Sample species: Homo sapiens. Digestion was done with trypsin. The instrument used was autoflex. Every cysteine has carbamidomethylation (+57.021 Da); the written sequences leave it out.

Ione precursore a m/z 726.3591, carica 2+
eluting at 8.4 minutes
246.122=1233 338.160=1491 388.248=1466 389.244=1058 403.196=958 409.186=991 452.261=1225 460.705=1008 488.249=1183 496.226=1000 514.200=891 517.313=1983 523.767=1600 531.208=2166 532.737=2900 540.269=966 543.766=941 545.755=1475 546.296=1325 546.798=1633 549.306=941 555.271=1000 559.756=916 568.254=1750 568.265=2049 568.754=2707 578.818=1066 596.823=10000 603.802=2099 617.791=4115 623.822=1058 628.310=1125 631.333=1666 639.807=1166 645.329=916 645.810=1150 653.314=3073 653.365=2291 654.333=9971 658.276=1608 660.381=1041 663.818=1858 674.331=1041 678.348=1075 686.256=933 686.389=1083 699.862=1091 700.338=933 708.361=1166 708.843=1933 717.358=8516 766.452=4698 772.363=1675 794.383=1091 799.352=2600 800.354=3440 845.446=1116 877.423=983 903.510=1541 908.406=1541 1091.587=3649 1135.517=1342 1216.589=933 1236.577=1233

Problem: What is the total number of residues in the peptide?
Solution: It has 14 residues.

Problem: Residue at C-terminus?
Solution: K (lysine).

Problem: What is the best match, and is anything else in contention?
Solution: GSN[+0.9840]TTSHLHQAVAK
Probability correct: 0.99

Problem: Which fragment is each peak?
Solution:
- y4, 388.248
- y6, 653.365
- y7, 766.452
- y8, 903.510
- y8++, 452.261
- y10, 1091.587
- y10++, 546.296
- y11++, 596.823
- y12++, 654.333
- b8, 799.352
- b10++, 532.737
- b11, 1135.517
- b11++, 568.254
- b12++, 617.791
- b13++, 653.314
- y12-H2O++, 645.329
- b6-H2O, 531.208
- precursor-H2O++, 717.358
- y10++ isotope, 546.798

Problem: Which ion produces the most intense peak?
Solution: The identity of the m/z 596.823 peak is y11++: the last 11 residues (TTSHLHQAVAK), charge 2+.

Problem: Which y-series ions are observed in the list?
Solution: y4, y6, y7, y8, y10, y11 and y12.